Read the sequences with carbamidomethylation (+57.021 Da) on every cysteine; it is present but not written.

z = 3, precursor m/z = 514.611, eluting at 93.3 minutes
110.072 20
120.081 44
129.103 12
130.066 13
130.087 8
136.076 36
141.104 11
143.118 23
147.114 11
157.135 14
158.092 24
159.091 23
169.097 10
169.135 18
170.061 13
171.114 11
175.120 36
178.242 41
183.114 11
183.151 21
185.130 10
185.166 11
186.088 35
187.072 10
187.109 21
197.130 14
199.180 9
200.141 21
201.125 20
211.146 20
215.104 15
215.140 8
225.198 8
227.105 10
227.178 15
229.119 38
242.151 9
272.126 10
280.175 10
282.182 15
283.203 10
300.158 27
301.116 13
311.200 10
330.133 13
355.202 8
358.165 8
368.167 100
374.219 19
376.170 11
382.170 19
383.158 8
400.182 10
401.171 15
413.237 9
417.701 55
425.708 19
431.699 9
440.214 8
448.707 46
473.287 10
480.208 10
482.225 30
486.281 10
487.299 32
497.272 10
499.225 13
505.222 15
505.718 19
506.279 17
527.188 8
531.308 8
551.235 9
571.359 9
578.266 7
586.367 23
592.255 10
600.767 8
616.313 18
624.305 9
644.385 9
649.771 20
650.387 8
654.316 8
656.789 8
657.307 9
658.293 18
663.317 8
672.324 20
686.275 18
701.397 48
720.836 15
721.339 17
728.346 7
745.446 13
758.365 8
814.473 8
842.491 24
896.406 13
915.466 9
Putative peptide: VEELDAAIDVLQAR (prob. 99%)
PTMs: none | Chemical formula: C66H112N18O24 | Theoretical neutral mass: 1540.8097 Da | Share of listed intensity explained: 16% | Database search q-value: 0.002 | Protein match: ACT domain protein (Moth_0514, Q2RL45) | Location: 117-130 | Observed mass: 1540.811 Da
Fragment ions:
175.120: y1
374.219: y3
487.299: y4
586.367: y5
701.397: y6
814.473: y7
229.119: b2
358.165: b3
657.307: b6
728.346: b7
158.092: y1-NH3
201.125: a2

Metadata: Sample species: Moorella thermoacetica ATCC 39073. Recorded for this sample: strain: ATCC 39073. The sample was digested using trypsin. Acquired on Orbitrap Fusion Lumos with HCD.